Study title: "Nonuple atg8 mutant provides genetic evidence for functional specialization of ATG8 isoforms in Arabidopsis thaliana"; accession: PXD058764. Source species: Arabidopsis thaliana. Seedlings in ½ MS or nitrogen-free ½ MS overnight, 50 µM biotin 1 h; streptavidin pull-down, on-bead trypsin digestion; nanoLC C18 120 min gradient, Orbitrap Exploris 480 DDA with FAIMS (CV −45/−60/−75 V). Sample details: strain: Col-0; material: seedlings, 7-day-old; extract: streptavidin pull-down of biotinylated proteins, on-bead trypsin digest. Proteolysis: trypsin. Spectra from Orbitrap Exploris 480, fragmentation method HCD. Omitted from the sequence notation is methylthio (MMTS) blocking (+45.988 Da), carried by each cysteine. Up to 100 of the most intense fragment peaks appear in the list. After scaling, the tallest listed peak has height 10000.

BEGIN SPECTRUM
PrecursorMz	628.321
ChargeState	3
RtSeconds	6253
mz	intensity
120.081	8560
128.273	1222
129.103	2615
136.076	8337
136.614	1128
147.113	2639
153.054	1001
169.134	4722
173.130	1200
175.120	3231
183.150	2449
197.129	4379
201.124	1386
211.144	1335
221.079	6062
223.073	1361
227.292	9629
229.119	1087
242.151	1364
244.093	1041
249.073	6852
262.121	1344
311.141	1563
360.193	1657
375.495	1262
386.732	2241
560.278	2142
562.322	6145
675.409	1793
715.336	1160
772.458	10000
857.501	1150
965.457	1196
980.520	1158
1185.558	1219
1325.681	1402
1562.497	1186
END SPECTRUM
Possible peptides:
1) VCLPVYFNEPLSSLQK - low, 45%
2) VCLPVYFNEPISSLQK - low, 45%
I/L variants: identical fragment masses.
Precursor neutral mass: 1881.941 Da
Labelled peaks for the leading candidate: {"147.11": "y1", "562.32": "y5", "675.41": "y6", "772.46": "y7", "386.73": "y7++", "1325.68": "y11", "249.07": "b2", "129.10": "y1-H2O", "221.08": "a2", "169.13": "int. PV-CO", "173.13": "int. LS-CO", "183.15": "int. LP-CO", "197.13": "int. PV", "201.12": "int. LS", "211.14": "int. LP", "242.15": "int. LQ", "244.09": "int. NE", "262.12": "int. FN", "311.14": "int. YF", "360.19": "int. PVY", "120.08": "Imm-F", "136.08": "Imm-Y"}